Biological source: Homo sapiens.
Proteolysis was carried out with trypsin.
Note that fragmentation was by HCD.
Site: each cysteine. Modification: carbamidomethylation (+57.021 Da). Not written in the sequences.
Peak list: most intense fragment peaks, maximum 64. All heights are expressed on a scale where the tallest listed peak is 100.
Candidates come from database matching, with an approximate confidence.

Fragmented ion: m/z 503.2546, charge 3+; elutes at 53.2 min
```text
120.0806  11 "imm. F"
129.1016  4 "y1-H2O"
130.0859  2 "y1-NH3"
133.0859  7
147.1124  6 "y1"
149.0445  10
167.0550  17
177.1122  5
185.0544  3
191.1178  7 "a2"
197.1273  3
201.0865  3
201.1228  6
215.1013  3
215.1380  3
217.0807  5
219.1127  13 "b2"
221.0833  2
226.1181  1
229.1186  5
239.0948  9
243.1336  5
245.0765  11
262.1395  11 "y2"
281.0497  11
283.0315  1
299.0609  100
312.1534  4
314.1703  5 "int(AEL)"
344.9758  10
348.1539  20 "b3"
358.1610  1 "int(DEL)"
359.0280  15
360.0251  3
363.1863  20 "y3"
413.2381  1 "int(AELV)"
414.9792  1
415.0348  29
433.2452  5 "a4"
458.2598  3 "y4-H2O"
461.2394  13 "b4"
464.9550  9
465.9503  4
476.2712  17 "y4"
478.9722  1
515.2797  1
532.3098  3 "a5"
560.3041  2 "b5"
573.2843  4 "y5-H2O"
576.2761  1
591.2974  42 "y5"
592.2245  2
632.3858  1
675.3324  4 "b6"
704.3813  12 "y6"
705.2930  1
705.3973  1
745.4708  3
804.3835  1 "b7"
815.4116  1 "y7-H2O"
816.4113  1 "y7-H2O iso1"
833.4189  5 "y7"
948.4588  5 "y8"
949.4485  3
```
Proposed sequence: FAELVDELDLTDK, 99%
Formula: C67H106N14O25; Explained intensity: 42%; Protein match: Disheveled-associated activator of morphogenesis 2 (DAAM2, Q86T65); Residues: 52-64; Order not fixed by the main ion series: F1-A2